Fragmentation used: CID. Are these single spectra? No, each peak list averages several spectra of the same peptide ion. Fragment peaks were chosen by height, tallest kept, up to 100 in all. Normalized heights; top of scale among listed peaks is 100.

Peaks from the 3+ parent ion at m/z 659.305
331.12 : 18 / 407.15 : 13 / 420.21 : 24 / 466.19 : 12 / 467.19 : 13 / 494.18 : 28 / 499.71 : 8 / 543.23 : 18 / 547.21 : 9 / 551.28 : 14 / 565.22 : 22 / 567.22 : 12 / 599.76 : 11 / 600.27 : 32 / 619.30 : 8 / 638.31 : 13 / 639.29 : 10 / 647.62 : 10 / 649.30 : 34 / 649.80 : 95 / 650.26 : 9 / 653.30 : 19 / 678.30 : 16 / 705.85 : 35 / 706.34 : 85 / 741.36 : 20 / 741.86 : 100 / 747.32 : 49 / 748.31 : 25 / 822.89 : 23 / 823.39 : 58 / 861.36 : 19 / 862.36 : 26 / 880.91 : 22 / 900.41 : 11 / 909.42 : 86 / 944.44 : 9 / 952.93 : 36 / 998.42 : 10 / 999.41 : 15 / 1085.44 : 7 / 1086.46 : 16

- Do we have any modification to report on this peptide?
  Yes. On the peptide: deamidation on N12 and deamidation on N15.

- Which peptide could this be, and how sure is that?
  ASGDYAIVISHN[+0.9840]PDN[+0.9840]GTSR (99%)

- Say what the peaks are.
  331.12 [b4] | 407.15 [int(GDYA)] | 420.21 [y4] | 466.19 [a5] | 494.18 [b5] | 547.21 [b6-H2O] | 565.22 [b6] | 600.27 [y11^2] | 649.80 [y12^2] | 650.26 [y6] | 653.30 [p-H2O^3] | 678.30 [b7] | 706.34 [y13^2] | 741.86 [y14^2] | 747.32 [y7] | 748.31 [y7 iso1] | 823.39 [y15^2] | 862.36 [y8] | 880.91 [y16^2] | 900.41 [y17-H2O^2] | 909.42 [y17^2] | 944.44 [y18-NH3^2] | 952.93 [y18^2] | 999.41 [y9] | 1086.46 [y10]

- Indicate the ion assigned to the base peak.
  m/z 741.86: y14^2, the last 14 residues (AIVISHNPDNGTSR), charge 2+.

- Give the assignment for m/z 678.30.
  It is b7 at m/z 678.30: the first 7 residues (ASGDYAI), charge 1+.